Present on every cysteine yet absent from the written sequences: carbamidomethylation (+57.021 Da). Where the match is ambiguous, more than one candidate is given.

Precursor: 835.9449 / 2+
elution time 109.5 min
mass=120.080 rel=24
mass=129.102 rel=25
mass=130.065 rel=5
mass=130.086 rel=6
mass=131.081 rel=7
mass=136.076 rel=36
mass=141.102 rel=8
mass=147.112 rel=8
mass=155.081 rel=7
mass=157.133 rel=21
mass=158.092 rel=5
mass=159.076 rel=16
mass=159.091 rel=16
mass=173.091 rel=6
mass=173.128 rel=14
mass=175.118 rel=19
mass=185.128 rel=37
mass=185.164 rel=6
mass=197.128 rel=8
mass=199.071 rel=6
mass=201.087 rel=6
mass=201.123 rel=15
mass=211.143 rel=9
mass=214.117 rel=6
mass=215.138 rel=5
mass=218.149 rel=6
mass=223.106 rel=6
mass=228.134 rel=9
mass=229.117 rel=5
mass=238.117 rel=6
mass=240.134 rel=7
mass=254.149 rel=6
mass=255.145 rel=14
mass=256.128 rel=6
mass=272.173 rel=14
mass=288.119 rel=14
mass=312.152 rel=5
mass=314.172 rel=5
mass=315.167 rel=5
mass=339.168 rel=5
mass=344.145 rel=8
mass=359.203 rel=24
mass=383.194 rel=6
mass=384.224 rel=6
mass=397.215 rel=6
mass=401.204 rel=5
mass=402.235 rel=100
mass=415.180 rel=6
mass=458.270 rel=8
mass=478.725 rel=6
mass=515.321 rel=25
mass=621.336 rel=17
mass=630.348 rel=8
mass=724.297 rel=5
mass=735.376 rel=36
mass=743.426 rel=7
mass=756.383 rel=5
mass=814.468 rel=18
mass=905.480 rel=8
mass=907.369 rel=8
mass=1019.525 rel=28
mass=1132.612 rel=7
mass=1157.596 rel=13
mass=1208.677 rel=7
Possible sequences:
- LAESLDDLALDIPSAK 99%
Mods: none | Chemical formula: C73H123N17O27 | Precursor error: -1.3 ppm | Explained intensity: 54% | Backbone bonds with an ion: 11 of 15 | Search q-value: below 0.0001 | Observed mass: 1669.875 Da | Order not shown by the fragments: L1-A2, D6-L8, P13-S14
Identified fragments: y4 at 402.235 | b2 at 185.128 | y14-NH3(2+) at 735.376 | y5 at 515.321 | y1-H2O at 129.102 | a2 at 157.133 | y8 at 814.468 | int(SA) at 159.076 | y2-NH3 at 201.123 | int(AES) at 288.119 | y11 at 1157.596 | int(IP) at 211.143 | y1 at 147.112 | int(LDD) at 344.145 | y6 at 630.348 | y7 at 743.426 | int(SA-CO) at 131.081 | int(PSA) at 256.128 | int(AE-CO) at 173.091 | int(AE) at 201.087 | y4-H2O at 384.224 | b4-H2O at 383.194 | y2 at 218.149 | int(PSA-H2O) at 238.117 | y1-NH3 at 130.086 | int(DDLA) at 415.180 | b4 at 401.204 | b3 at 314.172 | int(LD) at 229.117

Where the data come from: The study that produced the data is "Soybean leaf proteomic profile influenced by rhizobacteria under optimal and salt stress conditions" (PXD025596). Sample organism: Glycine max. Experimental condition: material: leaf; setting: growth chamber, vermiculite; time: 28 days after planting. The proteins were cleaved with trypsin. Which instrument? Q Exactive HF.